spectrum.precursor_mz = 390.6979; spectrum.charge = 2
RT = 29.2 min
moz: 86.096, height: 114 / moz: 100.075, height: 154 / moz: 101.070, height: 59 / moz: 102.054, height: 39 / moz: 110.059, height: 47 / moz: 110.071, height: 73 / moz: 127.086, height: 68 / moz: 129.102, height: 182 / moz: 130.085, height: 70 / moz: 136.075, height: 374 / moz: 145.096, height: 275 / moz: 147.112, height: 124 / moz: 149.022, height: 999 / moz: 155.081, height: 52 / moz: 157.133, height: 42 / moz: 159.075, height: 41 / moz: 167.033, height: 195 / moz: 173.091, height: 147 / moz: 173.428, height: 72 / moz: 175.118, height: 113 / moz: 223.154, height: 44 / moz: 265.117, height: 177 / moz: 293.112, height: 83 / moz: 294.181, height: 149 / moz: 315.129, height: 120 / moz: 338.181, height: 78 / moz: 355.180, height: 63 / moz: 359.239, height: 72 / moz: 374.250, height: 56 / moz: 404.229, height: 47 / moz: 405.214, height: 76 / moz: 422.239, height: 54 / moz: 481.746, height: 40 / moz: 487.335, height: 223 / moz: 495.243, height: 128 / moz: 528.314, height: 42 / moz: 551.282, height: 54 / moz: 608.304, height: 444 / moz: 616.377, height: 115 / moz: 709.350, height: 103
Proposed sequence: ATGEQFK, 99%
Molecular formula: C34H53N9O12
Monoisotopic mass: 779.3814 Da
Bonds covered: 6 of 6
From protein: NCAIR mutase (PurE)-related protein (larB, A0AA41FK51)
Residues: 80-86
Protein's organism: Enterocloster citroniae
Observed mass: 779.381 Da
Order not fixed by the main ion series: none
Ion assignments: 608.304: y(5)+ | 145.096: a(2)+ | 129.102: y(1)-H2O+ | 294.181: y(2)+ | 173.091: b(2)+ | 147.112: y(1)+ | 315.129: int(GEQ) | 709.350: y(6)+ | 405.214: y(3)-NH3+ | 130.085: y(1)-NH3+ | 355.180: y(6)++ | 101.070: Imm-Q | 551.282: y(4)+ | 422.239: y(3)+ | 155.081: b(2)-H2O+ | 404.229: y(3)-H2O+ | 102.054: Imm-E

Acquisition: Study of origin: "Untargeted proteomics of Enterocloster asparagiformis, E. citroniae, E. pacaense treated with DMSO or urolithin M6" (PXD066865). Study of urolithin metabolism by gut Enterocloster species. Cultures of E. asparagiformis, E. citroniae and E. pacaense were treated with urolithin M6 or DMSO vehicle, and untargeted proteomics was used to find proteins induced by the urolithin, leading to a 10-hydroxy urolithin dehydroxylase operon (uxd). Recorded for this sample: material: cell lysate; treatment: vehicle (DMSO); time: 4 h. Enzyme: trypsin. Run on Orbitrap Fusion.